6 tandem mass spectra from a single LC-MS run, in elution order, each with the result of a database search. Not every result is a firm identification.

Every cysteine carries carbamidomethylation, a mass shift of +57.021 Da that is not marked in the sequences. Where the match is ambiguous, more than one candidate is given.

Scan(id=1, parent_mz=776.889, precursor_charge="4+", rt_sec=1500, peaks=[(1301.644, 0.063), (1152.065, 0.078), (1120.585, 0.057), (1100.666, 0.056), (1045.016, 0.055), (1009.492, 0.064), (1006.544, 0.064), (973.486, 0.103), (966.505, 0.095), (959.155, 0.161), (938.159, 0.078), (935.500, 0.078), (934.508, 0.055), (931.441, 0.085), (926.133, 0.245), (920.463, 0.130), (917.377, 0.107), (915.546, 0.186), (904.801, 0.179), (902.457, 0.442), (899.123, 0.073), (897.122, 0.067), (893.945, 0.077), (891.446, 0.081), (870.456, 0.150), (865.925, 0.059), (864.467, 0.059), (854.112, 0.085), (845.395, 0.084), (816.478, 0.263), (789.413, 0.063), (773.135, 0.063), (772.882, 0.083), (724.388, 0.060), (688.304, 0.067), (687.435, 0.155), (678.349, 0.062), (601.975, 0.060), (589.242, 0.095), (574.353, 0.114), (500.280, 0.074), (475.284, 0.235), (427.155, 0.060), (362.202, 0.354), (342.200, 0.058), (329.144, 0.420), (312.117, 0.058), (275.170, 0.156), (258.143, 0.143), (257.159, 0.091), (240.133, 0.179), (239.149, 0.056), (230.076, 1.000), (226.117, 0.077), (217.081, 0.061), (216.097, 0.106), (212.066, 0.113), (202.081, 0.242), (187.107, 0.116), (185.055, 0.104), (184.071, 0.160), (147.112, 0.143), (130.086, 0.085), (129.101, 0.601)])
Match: NDVSEEKDQKKPENEM(+15.99)SGKVELVLSQK
Confidence: 0.99
Fragment annotation: y(1)-H2O at 129.101 | y(1)-NH3 at 130.086 | y(1) at 147.112 | internal VS at 187.107 | a(2) at 202.081 | b(2)-H2O at 212.066 | internal SQ at 216.097 | internal SE at 217.081 | b(2) at 230.076 | y(2)-H2O at 257.159 | y(2)-NH3 at 258.143 | y(2) at 275.170 | b(3)-NH3 at 312.117 | b(3) at 329.144 | internal VEL at 342.200 | y(3) at 362.202 | y(4) at 475.284 | internal KDQK at 500.280 | y(5) at 574.353 | y(16)+++ at 601.975 | y(6) at 687.435 | y(14)++ at 789.413 | y(7) at 816.478 | y(22)+++ at 854.112 | y(16)-CH4SO++ at 870.456 | y(16)-NH3++ at 893.945 | y(23)+++ at 897.122 | y(16)++ at 902.457 | y(8) at 915.546 | b(8) at 917.377 | y(24)+++ at 926.133 | y(17)-CH4SO++ at 934.508 | y(25)+++ at 959.155 | y(17)++ at 966.505 | y(10) at 1100.666

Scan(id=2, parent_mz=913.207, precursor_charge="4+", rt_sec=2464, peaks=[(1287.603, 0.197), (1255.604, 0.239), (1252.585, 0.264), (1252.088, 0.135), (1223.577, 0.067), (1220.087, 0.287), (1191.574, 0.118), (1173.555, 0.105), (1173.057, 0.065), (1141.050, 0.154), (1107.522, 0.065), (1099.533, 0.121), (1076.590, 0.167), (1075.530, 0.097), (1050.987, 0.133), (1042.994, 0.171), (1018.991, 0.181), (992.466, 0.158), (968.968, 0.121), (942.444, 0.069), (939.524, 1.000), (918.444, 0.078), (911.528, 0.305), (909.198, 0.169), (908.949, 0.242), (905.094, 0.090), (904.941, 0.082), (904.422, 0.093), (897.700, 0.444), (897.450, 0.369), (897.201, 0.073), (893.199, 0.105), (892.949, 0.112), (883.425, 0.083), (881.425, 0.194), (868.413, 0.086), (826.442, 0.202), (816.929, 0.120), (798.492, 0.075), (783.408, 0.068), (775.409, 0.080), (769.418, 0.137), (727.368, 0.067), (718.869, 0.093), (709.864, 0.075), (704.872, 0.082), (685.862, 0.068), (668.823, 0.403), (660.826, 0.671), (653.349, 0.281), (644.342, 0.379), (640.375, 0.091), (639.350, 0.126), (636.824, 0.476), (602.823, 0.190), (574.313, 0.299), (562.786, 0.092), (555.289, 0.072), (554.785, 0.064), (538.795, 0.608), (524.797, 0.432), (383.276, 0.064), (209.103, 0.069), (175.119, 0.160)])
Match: IIRQEEGLHAGTM(+15.99)LTTFTAQDPDRYMQQNIR
Confidence: 0.80
Alternative assignments: IIRQEEGLHAGTMLTTFTAQDPDRYM(+15.99)QQNIR - 0.15
Fragment annotation, assuming the first: y(1) at 175.119 | internal HA at 209.103 | b(3) at 383.276 | b(9)++ at 538.795 | y(8)++ at 554.785 | y(8)++ 13C at 555.289 | b(10)++ at 574.313 | b(11)++ at 602.823 | b(5) at 640.375 | b(12)-H2O++ at 644.342 | b(12)++ at 653.349 | y(10)++ at 660.826 | b(6) at 769.418 | b(14)++ at 783.408 | b(7) at 826.442 | y(14)++ at 868.413 | precursor-CH4SO++++ at 897.201 | y(23)+++ at 904.422 | precursor-NH3++++ at 908.949 | precursor-NH3++++ 13C at 909.198 | a(8) at 911.528 | b(8) at 939.524 | y(16)++ at 992.466 | y(17)++ at 1042.994 | b(9) at 1076.590 | y(18)++ at 1099.533 | y(19)-CH4SO++ at 1141.050 | y(19)++ at 1173.057 | y(19)++ 13C at 1173.555 | y(21)-CH4SO++ at 1220.087 | y(21)++ at 1252.088 | y(21)++ 13C at 1252.585 | y(22)-CH4SO++ at 1255.604 | y(22)++ at 1287.603

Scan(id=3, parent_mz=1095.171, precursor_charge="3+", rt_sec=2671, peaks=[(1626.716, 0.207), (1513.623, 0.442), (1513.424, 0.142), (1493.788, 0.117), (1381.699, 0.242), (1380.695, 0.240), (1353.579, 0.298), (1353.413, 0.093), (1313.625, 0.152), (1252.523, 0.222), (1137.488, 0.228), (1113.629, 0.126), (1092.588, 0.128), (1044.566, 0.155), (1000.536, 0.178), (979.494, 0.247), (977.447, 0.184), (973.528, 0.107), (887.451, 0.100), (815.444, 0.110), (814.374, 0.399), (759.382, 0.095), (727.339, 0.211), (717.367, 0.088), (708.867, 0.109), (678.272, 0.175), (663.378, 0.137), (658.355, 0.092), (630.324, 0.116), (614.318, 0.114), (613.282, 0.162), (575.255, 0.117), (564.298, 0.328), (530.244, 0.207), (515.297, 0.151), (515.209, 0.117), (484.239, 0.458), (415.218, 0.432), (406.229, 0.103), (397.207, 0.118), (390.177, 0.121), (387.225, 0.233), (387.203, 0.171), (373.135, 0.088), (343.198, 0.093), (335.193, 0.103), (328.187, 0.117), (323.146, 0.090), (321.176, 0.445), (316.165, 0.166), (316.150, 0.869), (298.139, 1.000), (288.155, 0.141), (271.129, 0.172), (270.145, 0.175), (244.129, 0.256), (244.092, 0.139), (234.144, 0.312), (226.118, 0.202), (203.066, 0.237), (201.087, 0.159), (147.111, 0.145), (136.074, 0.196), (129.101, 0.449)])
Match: N(+0.98)SLVDKPFAAKEDQLLCTDCYSNEYSSK
Confidence: 0.90
Fragment annotation: y(1)-H2O at 129.101 | imm Y at 136.074 | y(1) at 147.111 | b(2) at 203.066 | y(2) at 234.144 | internal DQ at 244.092 | internal DK at 244.129 | a(3) at 288.155 | b(3)-H2O at 298.139 | b(3) at 316.150 | internal PFA at 316.165 | y(3) at 321.176 | internal LVD at 328.187 | internal VDK at 343.198 | internal EDQ at 373.135 | internal LLC at 387.203 | a(4) at 387.225 | b(4)-H2O at 397.207 | b(4) at 415.218 | y(4) at 484.239 | internal PFAAK at 515.297 | b(5) at 530.244 | y(5) at 613.282

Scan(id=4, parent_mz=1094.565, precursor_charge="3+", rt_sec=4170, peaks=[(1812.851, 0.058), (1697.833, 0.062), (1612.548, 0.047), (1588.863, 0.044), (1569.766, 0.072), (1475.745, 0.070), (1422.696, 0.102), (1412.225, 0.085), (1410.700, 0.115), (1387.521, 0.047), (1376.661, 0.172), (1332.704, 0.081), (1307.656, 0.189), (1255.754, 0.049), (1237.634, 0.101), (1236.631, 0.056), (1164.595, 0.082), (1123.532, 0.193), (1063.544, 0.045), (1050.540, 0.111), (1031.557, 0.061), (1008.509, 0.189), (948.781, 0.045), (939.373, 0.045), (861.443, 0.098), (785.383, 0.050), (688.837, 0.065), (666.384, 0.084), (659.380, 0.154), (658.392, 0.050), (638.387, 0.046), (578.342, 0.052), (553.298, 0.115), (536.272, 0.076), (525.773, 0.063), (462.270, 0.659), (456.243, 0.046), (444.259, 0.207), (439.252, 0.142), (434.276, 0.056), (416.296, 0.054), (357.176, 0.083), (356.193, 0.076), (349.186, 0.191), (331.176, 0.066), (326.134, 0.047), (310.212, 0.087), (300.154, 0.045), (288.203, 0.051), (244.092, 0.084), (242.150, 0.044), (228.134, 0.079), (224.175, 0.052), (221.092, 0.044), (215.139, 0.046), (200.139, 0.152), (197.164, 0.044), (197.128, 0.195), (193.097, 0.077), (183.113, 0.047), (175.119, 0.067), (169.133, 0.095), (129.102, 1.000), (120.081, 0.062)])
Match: GYKIPVIENLGATLDQFDAIDFSDNEIRK
Confidence: 0.99
Fragment annotation: imm F at 120.081 | y(1)-H2O at 129.102 | internal PV-CO at 169.133 | a(2) at 193.097 | internal PV at 197.128 | y(3)-NH3++ at 200.139 | internal TL at 215.139 | b(2) at 221.092 | internal NL at 228.134 | internal LGA at 242.150 | internal EN at 244.092 | internal DAI at 300.154 | internal IPV at 310.212 | b(3)-H2O at 331.176 | b(3) at 349.186 | internal NLGA at 356.193 | internal IEN at 357.176 | y(3) at 416.296 | a(4) at 434.276 | internal PVIE at 439.252 | b(4)-H2O at 444.259 | internal VIEN at 456.243 | b(4) at 462.270 | internal PVIEN at 553.298 | b(6) at 658.392 | y(5) at 659.380 | internal PVIENL at 666.384 | y(13)++ at 785.383 | y(7) at 861.443 | y(8) at 1008.509 | y(9) at 1123.532 | y(10) at 1236.631 | y(11) at 1307.656 | y(25)++ at 1410.700 | y(12) at 1422.696 | y(13) at 1569.766 | y(14) at 1697.833 | y(15) at 1812.851

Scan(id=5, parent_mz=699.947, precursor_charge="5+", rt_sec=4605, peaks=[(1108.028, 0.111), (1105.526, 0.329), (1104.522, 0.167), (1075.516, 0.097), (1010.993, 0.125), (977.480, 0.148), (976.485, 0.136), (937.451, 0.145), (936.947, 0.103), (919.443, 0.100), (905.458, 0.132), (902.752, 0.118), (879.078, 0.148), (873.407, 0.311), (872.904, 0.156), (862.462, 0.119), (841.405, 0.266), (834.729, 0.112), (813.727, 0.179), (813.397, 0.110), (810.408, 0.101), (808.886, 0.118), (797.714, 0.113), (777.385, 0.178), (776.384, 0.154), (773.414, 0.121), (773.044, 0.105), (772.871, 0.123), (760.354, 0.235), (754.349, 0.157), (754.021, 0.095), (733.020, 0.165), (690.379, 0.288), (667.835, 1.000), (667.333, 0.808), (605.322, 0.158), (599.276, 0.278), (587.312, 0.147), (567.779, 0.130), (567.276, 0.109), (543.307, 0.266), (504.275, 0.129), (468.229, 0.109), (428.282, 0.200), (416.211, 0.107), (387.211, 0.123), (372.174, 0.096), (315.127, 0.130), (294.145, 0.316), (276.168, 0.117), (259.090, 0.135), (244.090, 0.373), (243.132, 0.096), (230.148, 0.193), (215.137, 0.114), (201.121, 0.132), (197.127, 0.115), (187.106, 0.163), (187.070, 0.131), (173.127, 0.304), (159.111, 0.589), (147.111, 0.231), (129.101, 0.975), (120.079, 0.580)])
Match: SVKIDFTADQIEEFKEAFSLFDRTPTGEM(+15.99)K
Confidence: 0.90
Fragment annotation: imm F at 120.079 | y(1)-H2O at 129.101 | y(1) at 147.111 | a(2) at 159.111 | b(2) at 187.106 | y(2)-CH4SO at 230.148 | y(2) at 294.145 | internal ADQ at 315.127 | internal IEE at 372.174 | b(7)-H2O++ at 387.211 | y(4)-CH4SO at 416.211 | b(4) at 428.282 | y(8)++ at 468.229 | internal KIDF at 504.275 | b(5) at 543.307 | y(10)-CH4SO++ at 567.276 | y(10)-CH4SO++ 13C at 567.779 | y(10)++ at 599.276 | b(6) at 690.379 | y(13)++ at 772.871 | b(7)-H2O at 773.414 | y(20)+++ at 797.714 | b(8) at 862.462 | y(15)++ at 872.904 | y(15)++ 13C at 873.407 | y(16)++ at 936.947 | y(16)++ 13C at 937.451 | b(17)++ at 976.485 | b(9) at 977.480

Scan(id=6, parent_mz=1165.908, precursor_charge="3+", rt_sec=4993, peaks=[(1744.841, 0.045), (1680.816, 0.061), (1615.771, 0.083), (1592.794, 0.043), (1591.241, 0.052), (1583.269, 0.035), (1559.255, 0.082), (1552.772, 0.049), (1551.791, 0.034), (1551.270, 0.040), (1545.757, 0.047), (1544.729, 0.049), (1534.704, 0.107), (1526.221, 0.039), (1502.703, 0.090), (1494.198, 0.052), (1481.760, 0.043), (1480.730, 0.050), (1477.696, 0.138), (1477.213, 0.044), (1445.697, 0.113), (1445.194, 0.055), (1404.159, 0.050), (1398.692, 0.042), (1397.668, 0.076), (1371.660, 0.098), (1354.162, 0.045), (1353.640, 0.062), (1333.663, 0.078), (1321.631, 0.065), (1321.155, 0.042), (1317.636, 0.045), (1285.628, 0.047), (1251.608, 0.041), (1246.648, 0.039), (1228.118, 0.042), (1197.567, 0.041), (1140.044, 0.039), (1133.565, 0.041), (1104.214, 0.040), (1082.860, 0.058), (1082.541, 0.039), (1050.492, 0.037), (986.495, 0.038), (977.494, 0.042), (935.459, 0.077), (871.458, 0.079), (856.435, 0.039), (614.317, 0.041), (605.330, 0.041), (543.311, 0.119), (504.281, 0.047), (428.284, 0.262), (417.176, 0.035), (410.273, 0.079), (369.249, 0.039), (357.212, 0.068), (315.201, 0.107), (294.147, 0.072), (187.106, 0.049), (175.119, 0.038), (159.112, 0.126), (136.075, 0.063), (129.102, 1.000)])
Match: SVKIDFTADQIEEFKEAFSLFDRTPTGEM(+15.99)K
Confidence: 0.90
Fragment annotation: y(1)-H2O at 129.102 | a(2) at 159.112 | b(2) at 187.106 | y(2) at 294.147 | b(3) at 315.201 | internal KID at 357.212 | b(4)-H2O at 410.273 | b(4) at 428.284 | internal KIDF at 504.281 | b(5) at 543.311 | y(8)-CH4SO at 871.458 | y(8) at 935.459 | b(9) at 977.494 | y(9) at 1050.492 | y(10) at 1197.567 | y(21)-NH3++ at 1251.608 | y(22)++ at 1317.636 | y(12)-CH4SO at 1333.663 | y(12) at 1397.668 | y(25)-CH4SO++ at 1445.194 | y(25)-CH4SO++ 13C at 1445.697 | y(25)++ at 1477.213 | y(13)-CH4SO at 1480.730 | y(26)-CH4SO++ at 1502.703 | y(26)-NH3++ at 1526.221 | y(26)++ at 1534.704 | y(13) at 1544.729 | y(27)-CH4SO++ at 1559.255 | y(27)++ at 1591.241 | b(28)-H2O++ at 1592.794 | y(14) at 1615.771 | y(15)-CH4SO at 1680.816 | y(15) at 1744.841

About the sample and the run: This one is from Homo sapiens. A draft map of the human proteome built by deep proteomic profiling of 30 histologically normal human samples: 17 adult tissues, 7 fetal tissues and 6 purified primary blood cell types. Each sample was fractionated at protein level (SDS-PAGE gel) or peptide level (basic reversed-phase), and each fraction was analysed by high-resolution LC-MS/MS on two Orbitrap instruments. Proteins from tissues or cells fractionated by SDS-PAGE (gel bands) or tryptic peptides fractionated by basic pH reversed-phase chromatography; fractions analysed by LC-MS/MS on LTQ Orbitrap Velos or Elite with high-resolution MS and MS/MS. Recorded for this sample: clinical group: histologically normal; time: fetal; material: heart; extract: basic reversed-phase peptide fractionation; method: basic reversed-phase fractionation, LTQ Orbitrap Elite; fraction: 21. The enzyme used for digestion was trypsin. Fragmented using HCD.